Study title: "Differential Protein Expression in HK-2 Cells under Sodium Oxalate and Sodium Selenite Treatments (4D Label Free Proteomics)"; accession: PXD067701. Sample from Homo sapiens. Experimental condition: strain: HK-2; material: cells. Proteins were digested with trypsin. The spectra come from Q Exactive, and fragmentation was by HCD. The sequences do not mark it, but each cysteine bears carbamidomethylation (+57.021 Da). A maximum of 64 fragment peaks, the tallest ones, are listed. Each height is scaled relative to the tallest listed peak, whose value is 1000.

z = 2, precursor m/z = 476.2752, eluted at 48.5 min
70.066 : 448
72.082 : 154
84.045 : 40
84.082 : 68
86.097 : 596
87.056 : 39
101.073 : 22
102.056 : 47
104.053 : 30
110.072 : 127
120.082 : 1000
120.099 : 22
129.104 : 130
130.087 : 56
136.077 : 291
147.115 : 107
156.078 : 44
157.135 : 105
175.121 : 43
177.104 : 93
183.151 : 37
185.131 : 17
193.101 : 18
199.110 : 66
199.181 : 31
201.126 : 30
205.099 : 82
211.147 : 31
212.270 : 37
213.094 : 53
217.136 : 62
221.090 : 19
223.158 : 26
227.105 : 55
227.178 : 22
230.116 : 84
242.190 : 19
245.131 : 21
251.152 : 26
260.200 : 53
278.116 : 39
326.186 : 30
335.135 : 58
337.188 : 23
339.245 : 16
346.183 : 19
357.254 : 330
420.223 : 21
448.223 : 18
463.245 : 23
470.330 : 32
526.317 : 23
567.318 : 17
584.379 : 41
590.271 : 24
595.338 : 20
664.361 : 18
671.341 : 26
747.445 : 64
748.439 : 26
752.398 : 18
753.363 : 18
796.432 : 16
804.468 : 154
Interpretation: FGYNIPLK
Confidence: confident
Also possible: none
Modifications: none
Calculated monoisotopic mass: 950.5226 Da
Mass error: +14.0 ppm
Share of listed intensity explained: 71%
Protein: Proteasome subunit alpha type-3 (PSMA3, P25788)
Protein positions: 103-110
Specificity: one end was not made by the enzyme
Residues whose order the peaks leave open: none
Annotated peaks:
70.07 → immonium P
84.08 → immonium K-NH3
86.10 → immonium L/I
87.06 → immonium N
120.08 → immonium F
129.10 → y(1)-H2O
130.09 → y(1)-NH3
136.08 → immonium Y
147.12 → y(1)
177.10 → a(2)
183.15 → int. IP-CO
205.10 → b(2)
211.15 → int. IP
242.19 → y(2)-H2O
260.20 → y(2)
278.12 → int. YN
335.14 → int. GYN
357.25 → y(3)
448.22 → int. GYNI
470.33 → y(4)
584.38 → y(5)
747.45 → y(6)
804.47 → y(7)